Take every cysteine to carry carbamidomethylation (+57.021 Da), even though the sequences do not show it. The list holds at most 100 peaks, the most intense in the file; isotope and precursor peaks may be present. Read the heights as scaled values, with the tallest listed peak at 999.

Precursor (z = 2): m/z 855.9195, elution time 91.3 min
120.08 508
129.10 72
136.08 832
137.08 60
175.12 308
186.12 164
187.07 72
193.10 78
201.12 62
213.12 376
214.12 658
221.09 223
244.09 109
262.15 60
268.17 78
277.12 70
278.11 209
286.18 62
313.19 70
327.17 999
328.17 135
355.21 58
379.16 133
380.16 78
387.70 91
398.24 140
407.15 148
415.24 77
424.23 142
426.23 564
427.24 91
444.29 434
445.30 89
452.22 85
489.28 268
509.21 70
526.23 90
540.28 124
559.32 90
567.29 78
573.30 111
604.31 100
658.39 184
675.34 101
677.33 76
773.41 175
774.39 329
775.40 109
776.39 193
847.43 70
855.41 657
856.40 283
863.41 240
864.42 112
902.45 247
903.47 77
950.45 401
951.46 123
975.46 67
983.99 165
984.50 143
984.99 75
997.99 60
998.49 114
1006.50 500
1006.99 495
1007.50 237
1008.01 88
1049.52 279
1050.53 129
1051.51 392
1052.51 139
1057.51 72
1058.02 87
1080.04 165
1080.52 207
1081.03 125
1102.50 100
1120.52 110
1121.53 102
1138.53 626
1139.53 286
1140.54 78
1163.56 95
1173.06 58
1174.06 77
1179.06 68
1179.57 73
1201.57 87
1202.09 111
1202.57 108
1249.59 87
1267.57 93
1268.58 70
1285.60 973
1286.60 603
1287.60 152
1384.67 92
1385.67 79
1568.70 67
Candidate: (ac)-AVNVFSTSSTADNLSR
Posterior probability: 99%
Mods: acetylation on the N-terminus | Elemental formula: C71H115N21O28 | Bond coverage: 13 of 15 | Neutral mass: 1709.824 Da
Explained peaks: 175.12 y1, 262.15 y2, 489.28 y4, 604.31 y5, 675.34 y6, 776.39 y7, 863.41 y8, 950.45 y9, 1051.51 y10, 1138.53 y11, 1285.60 y12, 1384.67 y13, 213.12 b2, 327.17 b3, 426.23 b4, 573.30 b5, 1120.52 y11-H2O, 398.24 a4, 186.12 internal-VN-CO, 187.07 internal-AD, 201.12 internal-LS, 214.12 internal-VN, 313.19 internal-VNV, 120.08 imm(F), 328.17 b3 isotope, 427.24 b4 isotope, 864.42 y8 isotope, 951.46 y9 isotope, 1052.51 y10 isotope, 1121.53 y11-H2O isotope, 1139.53 y11 isotope, 1140.54 y11 2nd isotope, 1286.60 y12 isotope, 1287.60 y12 2nd isotope, 1385.67 y13 isotope

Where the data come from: Peptides were produced with trypsin as the protease. Data were collected on Q Exactive HF.